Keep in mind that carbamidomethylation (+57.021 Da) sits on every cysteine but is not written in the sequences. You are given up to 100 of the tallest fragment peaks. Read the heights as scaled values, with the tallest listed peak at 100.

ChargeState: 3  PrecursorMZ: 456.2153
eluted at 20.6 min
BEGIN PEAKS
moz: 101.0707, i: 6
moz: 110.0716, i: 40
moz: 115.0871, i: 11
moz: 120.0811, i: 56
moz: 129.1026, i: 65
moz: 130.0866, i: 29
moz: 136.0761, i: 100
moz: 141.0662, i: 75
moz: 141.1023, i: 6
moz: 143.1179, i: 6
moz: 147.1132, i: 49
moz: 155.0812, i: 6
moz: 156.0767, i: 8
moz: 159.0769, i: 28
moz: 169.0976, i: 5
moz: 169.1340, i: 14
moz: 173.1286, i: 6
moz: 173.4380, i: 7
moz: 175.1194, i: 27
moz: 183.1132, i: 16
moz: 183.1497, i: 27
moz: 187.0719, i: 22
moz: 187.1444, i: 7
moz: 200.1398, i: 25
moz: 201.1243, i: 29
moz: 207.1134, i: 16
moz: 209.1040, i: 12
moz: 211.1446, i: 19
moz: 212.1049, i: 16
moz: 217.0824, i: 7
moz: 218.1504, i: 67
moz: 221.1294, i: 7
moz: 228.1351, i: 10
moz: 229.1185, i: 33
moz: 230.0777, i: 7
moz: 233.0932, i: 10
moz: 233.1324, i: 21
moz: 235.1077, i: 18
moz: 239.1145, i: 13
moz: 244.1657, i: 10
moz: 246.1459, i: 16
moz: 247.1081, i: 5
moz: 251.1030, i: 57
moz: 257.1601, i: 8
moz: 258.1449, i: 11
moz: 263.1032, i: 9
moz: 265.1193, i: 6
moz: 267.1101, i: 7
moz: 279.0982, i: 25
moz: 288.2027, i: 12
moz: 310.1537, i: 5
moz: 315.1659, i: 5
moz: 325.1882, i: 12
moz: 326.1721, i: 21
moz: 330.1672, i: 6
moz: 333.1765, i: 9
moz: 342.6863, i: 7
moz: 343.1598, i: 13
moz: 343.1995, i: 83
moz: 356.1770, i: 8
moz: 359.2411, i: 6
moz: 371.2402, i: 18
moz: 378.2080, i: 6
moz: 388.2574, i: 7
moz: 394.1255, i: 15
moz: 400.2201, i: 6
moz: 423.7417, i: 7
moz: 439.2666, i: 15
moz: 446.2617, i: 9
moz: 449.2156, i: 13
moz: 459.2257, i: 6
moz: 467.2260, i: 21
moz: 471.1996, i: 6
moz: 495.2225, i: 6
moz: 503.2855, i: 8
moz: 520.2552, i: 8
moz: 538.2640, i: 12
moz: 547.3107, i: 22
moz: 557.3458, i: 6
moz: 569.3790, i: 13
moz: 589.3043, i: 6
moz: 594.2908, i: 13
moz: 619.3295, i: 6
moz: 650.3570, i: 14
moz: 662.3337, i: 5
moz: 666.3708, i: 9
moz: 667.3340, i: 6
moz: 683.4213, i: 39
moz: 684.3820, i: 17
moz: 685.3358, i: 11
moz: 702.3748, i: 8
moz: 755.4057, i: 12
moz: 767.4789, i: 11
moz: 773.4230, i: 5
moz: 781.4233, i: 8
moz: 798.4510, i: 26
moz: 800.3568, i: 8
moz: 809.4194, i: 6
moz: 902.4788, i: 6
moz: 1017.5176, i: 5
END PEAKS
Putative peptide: ADYDFAHTLDAK
Match probability: 99%
Close rivals: none
PTMs: none; Error: +2.9 ppm; Bond coverage: 9 of 11; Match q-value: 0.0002; Precursor neutral mass: 1365.624 Da
Peaks accounted for: 147.1132: y1+, 218.1504: y2+, 333.1765: y3+, 446.2617: y4+, 547.3107: y5+, 342.6863: y6++, 755.4057: y7+, 378.2080: y7++, 902.4788: y8+, 187.0719: b2+, 129.1026: y1-H2O+, 130.0866: y1-NH3+, 200.1398: y2-H2O+, 201.1243: y2-NH3+, 315.1659: y3-H2O+, 159.0769: a2+, 310.1537: int(AHT), 330.1672: int(TLD), 394.1255: int(DYD), 467.2260: int(HTLD), 471.1996: int(DFAH), 110.0716: Imm-H, 120.0811: Imm-F, 136.0761: Imm-Y

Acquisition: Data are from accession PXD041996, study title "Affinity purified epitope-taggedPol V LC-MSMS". This one is from Arabidopsis thaliana. Recorded for this sample: strain: T87 cell line; material: cultured cells; genotype: stably expressing 3xFLAG-10xHis-NRPE1 and GFP; extract: anti-FLAG affinity purified Pol V complex; medium: JPL3 medium. Protease used: trypsin. Run on Q Exactive, fragmented with HCD.